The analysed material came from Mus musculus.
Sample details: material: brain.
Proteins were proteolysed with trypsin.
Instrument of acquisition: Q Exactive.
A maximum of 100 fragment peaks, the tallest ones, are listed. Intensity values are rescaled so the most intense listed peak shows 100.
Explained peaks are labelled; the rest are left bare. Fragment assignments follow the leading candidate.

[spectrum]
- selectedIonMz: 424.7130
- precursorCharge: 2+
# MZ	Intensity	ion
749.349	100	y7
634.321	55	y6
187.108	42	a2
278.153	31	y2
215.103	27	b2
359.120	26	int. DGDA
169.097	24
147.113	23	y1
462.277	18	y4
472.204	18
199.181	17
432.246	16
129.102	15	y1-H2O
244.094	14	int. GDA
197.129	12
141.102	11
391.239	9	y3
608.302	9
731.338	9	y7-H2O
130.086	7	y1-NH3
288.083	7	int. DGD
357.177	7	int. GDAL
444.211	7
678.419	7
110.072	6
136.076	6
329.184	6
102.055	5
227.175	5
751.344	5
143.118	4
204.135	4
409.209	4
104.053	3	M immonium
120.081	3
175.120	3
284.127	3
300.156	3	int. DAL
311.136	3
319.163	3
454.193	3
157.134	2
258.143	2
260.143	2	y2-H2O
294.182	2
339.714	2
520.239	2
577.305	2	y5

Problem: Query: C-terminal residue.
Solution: K (lysine).

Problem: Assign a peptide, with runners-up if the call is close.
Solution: VDGDALMK (0.99)

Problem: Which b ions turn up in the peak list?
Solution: b2.

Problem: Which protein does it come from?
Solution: Protein LLP homolog (Llph, Q9D945), residues 35 to 42.

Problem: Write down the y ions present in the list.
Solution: y1, y2, y3, y4, y5, y6 and y7.

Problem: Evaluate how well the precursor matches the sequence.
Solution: From the calculated m/z, 424.7128, an error of +0.6 ppm follows.